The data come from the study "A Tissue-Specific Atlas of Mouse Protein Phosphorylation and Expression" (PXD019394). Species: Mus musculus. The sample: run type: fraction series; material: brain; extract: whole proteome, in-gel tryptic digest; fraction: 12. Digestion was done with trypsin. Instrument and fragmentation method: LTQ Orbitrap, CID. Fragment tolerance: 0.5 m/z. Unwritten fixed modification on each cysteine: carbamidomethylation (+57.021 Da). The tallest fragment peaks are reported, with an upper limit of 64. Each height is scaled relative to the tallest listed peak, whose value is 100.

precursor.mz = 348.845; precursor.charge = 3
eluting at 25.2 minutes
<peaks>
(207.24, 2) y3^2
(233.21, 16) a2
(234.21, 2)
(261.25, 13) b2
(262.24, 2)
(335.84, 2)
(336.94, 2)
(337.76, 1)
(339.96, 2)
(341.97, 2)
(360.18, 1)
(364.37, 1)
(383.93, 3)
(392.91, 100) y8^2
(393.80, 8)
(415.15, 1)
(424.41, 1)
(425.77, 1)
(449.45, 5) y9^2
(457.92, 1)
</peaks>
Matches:
- FIGGAADTHR | very strong
Elemental formula: C45H69N15O14
Explained intensity: 82%
Backbone bonds with an ion: 3 of 9
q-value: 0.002
Stretches of unproven order: G3-D7, T8-R10